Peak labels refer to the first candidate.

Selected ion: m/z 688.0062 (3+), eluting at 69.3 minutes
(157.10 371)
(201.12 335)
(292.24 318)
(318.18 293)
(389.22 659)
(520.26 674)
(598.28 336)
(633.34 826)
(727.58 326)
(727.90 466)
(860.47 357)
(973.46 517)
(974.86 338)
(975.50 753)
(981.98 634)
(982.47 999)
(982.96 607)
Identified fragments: 318.18 -> y3, 389.22 -> y4, 520.26 -> y5, 633.34 -> y6, 860.47 -> y8, 975.50 -> y9, 981.98 -> y18^2, 157.10 -> b2, 973.46 -> y18-NH3^2
Best hit: VGDEQRPAAYDNLLMAGNK - probable
Mods: none
Precursor mass error: +0.9 ppm
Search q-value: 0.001
Species: Ramazzottius varieornatus

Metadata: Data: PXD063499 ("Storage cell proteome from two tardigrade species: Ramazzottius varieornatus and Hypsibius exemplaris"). Species listed for the study: Ramazzottius varieornatus and Hypsibius exemplaris. Storage cells from 100 starved adults per replicate isolated in HBSS, filtered (35 µm), processed with iST kit (lysis, trypsin digestion); nanoLC C18 120 min gradient, Orbitrap Exploris 480 with FAIMS (CV -45/-60), DDA HCD. Sample details: material: storage cells; treatment: starved 48 h. The peptides come from proteins digested with trypsin. Mass spectrometer Orbitrap Exploris 480, fragmentation HCD.